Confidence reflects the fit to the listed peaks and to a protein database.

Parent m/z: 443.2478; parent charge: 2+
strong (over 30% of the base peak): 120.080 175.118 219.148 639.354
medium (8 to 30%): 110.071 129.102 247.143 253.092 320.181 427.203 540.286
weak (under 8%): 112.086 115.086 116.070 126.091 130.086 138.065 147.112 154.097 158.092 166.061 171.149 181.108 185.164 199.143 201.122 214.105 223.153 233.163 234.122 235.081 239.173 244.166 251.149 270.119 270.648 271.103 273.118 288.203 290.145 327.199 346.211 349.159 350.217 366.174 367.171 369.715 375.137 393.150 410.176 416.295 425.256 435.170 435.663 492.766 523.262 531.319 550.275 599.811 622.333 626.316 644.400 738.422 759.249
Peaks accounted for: 175.118 -> y1 +R | 290.145 -> y2 +D | 427.203 -> y3 +H | 540.286 -> y4 +I | 270.648 -> y4(2+) | 639.354 -> y5 +V | 320.181 -> y5(2+) | 738.422 -> y6 +V | 369.715 -> y6(2+) | 247.143 -> b2 +FV | 346.211 -> b3 +V | 158.092 -> y1-17 | 273.118 -> y2-17 | 410.176 -> y3-17 | 523.262 -> y4-17 | 622.333 -> y5-17 | 219.148 -> a2 | 171.149 -> VV-28 internal | 199.143 -> VV internal | 223.153 -> IH-28 internal | 251.149 -> IH internal | 253.092 -> HD internal | 350.217 -> VIH internal | 366.174 -> IHD internal | 110.071 -> imm(H) | 112.086 -> imm(R-17) | 120.080 -> imm(F)
Proposed peptide: FVVIHDR, 99%
PTMs: none; Formula: C41H64N12O10; Precursor error: -6.5 ppm; Protein match: DNA methyltransferase 1-associated protein 1 (DMAP1, Q9NPF5); Position in protein: 171-177; Residues the ladder does not order: none

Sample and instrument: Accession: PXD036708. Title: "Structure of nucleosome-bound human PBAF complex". The origin of the sample is Homo sapiens. The sample: strain: Expi293F; material: purified recombinant PBAF complex bound to acetylated nucleosome; treatment: DSS cross-linking with ADP-BeF3. Protease used: trypsin. MS/MS on Q Exactive, fragmentation by HCD.